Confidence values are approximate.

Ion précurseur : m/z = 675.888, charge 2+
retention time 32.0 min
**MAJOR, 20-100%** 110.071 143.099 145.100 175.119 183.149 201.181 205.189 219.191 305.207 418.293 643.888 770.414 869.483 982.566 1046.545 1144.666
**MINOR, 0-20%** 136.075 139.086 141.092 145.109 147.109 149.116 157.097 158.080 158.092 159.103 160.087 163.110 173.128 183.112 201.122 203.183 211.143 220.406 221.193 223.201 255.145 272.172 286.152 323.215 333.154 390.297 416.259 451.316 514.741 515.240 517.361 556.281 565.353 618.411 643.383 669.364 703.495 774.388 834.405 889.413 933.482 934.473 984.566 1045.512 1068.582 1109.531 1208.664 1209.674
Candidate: [iTRAQ8plex]-IVTIM[Oxidation]SNPR
Assignment confidence: firm
Not ruled out: none close
Modifications: an iTRAQ 8-plex tag on the N-terminus and oxidation on M5
Formula: C51[13C]7H103N16[15N]O17S
Intensity explained: 36%
Bonds covered: 5 of 8
Organism: Penaeus vannamei
Observed mass: 1349.761 Da
Order not fixed by the main ion series: I4-N7
Peak annotations:
| m/z | ion |
|---|---|
| 643.888 | parent-CH4SO++ |
| 418.293 | b1+ |
| 869.483 | y8-CH4SO+ |
| 175.119 | y1+ |
| 770.414 | y7-CH4SO+ |
| 255.145 | y2-NH3+ |
| 933.482 | y8+ |
| 272.172 | y2+ |
| 517.361 | b2+ |
| 390.297 | a1+ |
| 834.405 | y7+ |
| 669.364 | y6-CH4SO+ |
| 556.281 | y5-CH4SO+ |
| 618.411 | b3+ |
| 158.092 | y1-NH3+ |

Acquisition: The biological source of the sample is Penaeus vannamei. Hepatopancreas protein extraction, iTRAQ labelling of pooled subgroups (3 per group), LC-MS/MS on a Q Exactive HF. Sample details: material: hepatopancreas; treatment: white spot syndrome virus infection; time: 12 h post infection. Digest: trypsin. The mass spectrometer was Q Exactive HF.